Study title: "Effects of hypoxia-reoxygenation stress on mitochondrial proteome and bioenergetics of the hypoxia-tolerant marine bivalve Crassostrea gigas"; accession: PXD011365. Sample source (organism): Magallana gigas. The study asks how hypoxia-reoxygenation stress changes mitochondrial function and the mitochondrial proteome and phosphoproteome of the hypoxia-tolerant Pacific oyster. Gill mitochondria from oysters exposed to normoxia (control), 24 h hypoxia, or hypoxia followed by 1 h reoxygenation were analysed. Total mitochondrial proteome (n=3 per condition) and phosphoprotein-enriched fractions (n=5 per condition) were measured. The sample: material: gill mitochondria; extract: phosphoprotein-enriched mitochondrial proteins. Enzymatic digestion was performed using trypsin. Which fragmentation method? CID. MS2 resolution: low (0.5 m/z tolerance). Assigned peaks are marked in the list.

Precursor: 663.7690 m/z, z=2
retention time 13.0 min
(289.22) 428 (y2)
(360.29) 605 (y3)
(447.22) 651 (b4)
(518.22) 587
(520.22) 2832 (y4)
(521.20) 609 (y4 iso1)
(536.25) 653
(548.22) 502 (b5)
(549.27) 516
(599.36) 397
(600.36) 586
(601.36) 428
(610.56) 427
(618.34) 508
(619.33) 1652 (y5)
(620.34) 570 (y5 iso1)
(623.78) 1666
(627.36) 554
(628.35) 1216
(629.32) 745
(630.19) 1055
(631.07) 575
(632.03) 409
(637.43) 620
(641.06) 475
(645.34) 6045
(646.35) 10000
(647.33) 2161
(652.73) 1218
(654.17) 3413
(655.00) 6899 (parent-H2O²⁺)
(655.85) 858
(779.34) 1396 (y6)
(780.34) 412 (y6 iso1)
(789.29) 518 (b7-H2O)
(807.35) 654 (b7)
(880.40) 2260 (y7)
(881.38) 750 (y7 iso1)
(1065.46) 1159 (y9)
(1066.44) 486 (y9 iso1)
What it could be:
  C(+71.04)SGQTC(+57.02)VC(+57.02)ANR - 70%